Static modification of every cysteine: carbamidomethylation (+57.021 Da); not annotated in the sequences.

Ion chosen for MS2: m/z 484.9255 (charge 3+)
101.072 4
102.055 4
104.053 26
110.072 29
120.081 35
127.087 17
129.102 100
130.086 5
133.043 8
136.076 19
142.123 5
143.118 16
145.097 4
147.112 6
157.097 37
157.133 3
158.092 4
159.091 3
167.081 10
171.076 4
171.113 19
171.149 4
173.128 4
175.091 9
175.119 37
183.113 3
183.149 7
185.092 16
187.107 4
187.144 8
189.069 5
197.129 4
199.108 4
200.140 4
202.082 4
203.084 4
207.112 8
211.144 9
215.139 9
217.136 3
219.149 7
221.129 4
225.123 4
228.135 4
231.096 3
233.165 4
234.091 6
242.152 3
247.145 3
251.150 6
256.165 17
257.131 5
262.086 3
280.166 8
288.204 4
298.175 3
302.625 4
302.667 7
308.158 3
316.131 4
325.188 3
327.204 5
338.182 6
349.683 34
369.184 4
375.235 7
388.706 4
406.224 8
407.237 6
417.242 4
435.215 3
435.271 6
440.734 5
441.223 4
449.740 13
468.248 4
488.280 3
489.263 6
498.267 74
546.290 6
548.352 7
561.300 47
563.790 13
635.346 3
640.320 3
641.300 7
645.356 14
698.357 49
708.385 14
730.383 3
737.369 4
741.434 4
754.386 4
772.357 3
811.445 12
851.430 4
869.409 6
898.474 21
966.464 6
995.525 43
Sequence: GVVAMPSLHGEVTR
Match confidence: 99%
Mods: none
Molecular formula: C62H105N19O19S
Calculated mass: 1451.7555 Da
Share of listed intensity explained: 65%
Backbone bonds with an ion: 10 of 13
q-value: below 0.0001
Protein match: Dynein light chain type 1 2 (EmuJ_000967000, A0A068YI72)
Protein positions: 487-500
Protein's organism: Echinococcus multilocularis
Precursor neutral mass: 1451.755 Da
Order not shown by the fragments: G1-V2, G10-E11, V12-T13
Labelled peaks: 175.119 y1, 375.235 y3, 561.300 y5, 698.357 y6, 349.683 y6 2+, 811.445 y7, 406.224 y7 2+, 898.474 y8, 449.740 y8 2+, 995.525 y9, 498.267 y9 2+, 563.790 y10 2+, 157.097 b2, 256.165 b3, 327.204 b4, 158.092 y1-NH3, 440.734 y8-H2O 2+, 441.223 y8-NH3 2+, 489.263 y9-H2O 2+, 640.320 y12-NH3 2+, 129.102 a2, 143.118 int. VA-CO, 167.081 int. PS-H2O, 171.113 int. VA, 175.091 int. AM-CO, 185.092 int. PS, 203.084 int. AM, 251.150 int. LH, 280.166 int. PSL-H2O, 298.175 int. PSL, 316.131 int. MPS, 338.182 int. SLH, 102.055 imm(E), 104.053 imm(M), 110.072 imm(H)

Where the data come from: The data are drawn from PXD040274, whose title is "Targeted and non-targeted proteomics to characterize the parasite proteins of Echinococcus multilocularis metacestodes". The biological material was derived from Echinococcus multilocularis. Recorded for this sample: material: metacestode vesicle tissue; method: nanoLC C18, Q Exactive, data-dependent label-free. Proteolysis was carried out with trypsin. Fragmentation type: HCD.